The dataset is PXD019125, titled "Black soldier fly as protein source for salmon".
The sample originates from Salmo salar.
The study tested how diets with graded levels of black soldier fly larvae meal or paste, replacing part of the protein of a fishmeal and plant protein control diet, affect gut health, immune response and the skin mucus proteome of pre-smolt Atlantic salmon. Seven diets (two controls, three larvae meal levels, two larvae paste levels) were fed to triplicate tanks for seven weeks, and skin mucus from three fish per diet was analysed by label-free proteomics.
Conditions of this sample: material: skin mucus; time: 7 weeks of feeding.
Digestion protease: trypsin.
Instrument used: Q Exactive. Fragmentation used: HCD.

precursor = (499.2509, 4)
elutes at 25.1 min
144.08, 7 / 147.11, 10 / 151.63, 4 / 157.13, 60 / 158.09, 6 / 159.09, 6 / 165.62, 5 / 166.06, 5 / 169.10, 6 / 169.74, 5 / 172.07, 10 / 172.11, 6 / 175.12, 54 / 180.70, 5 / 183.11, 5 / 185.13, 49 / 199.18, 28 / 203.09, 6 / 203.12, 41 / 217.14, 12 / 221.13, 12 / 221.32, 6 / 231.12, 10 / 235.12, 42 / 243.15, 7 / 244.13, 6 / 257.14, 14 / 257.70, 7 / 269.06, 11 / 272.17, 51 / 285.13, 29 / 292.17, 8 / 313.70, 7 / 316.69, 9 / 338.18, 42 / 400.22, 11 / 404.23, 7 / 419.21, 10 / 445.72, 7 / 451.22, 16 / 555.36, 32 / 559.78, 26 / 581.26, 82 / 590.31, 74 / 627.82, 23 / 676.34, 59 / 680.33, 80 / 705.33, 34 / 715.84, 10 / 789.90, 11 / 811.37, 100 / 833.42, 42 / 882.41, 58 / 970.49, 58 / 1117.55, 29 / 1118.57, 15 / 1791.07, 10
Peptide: NGMLLNPHFHKDWQTR - 99%
Modified residues: none | Formula: C89H132N28O23S | Calculated monoisotopic mass: 1992.9741 Da | Mass error: +0.2 ppm | Bonds covered: 11 of 15 | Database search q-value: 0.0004 | Residues whose order the peaks leave open: N1-G2, M3-L4, L5-N6, Q14-T15
Ions assigned: a2 at 144.08, y1-NH3 at 158.09, imm W at 159.09, b2 at 172.07, y1 at 175.12, y3 at 404.23, y10+++ at 451.22, y4 at 590.31, y9++ at 627.82, y10++ at 676.34, y5 at 705.33, y12++ at 789.90, y6 at 833.42, y7 at 970.49, y8 at 1117.55